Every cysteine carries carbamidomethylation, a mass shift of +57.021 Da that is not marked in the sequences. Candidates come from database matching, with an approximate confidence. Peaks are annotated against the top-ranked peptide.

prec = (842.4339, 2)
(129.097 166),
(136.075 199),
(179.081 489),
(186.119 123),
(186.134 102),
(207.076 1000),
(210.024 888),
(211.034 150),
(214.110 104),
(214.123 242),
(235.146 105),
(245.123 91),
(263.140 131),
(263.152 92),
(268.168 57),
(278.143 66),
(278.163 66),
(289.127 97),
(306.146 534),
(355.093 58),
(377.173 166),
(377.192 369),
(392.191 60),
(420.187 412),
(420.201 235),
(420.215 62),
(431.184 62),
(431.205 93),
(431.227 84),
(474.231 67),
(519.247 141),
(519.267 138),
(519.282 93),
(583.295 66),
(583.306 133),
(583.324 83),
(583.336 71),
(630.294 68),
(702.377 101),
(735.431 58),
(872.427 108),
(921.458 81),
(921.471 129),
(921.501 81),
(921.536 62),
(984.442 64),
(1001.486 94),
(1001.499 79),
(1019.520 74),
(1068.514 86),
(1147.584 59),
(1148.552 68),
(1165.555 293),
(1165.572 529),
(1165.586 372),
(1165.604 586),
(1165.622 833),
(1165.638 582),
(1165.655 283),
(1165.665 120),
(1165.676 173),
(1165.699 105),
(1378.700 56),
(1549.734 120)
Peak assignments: 921.471 is y8, 1165.604 is y10, 583.306 is y10 2+, 1378.700 is y12, 207.076 is b1, 306.146 is b2, 420.187 is b3, 519.247 is b4, 1148.552 is b10, 1147.584 is y10-H2O, 179.081 is a1, 392.191 is a3, 136.075 is imm. Y
Top candidate: [Carbamyl]-YVNVPFGEAQNKFK
Conf.: 35%
Not ruled out: none close
Observed mass: 1682.853 Da

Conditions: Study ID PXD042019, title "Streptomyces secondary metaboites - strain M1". The origin of the sample is Streptomyces globisporus. Sample conditions: strain: M1 (rhizosphere isolate); material: mycelium (intracellular proteins); time: 3 days; extract: tryptic/Lys-C peptides of TCA-precipitated protein. For digestion, trypsin was used. For these measurements the instrument was TripleTOF 5600.